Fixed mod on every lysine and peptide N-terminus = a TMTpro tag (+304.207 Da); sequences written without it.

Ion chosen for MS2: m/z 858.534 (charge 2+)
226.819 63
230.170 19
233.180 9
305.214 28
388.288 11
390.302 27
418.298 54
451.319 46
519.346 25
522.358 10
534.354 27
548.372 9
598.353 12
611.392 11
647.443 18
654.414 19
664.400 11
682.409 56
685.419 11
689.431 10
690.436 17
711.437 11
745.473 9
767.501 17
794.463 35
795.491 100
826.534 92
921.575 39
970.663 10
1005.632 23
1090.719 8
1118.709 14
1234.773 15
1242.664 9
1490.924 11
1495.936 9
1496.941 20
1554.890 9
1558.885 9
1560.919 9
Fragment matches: b4 at 795.491, precursor-CH4SO++ at 826.534, b3 at 682.409, b1 at 418.298, y1 at 451.319, y5 at 921.575, tag ion at 305.214, a1 at 390.302, y2-CH4SO at 534.354, b2 at 519.346, b6 at 1005.632, a3 at 654.414, y3-CH4SO at 647.443, a4 at 767.501, y8-CH4SO at 1234.773, b7 at 1118.709, y2 at 598.353, y3 at 711.437, b3-H2O at 664.400, y6-CH4SO at 970.663, a7 at 1090.719
Rank 1: ITYLPIIM(+15.99)K 99%
Modified residues: oxidation on M8; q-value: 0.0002; Organism: Bdellovibrio bacteriovorus; Precursor neutral mass: 1715.053 Da; Residues the ladder does not order: P5-I6

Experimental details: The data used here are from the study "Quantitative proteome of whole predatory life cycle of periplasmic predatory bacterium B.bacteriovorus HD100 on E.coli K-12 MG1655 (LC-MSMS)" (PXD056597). In terms of species, the sample is from Bdellovibrio bacteriovorus HD100. The sample: strain: HD100 and K-12 MG1655; material: cell pellet; genotype: wild type; medium: Ca/HEPES buffer. Protein digestion was performed with trypsin. Instrument used: Orbitrap Fusion Lumos.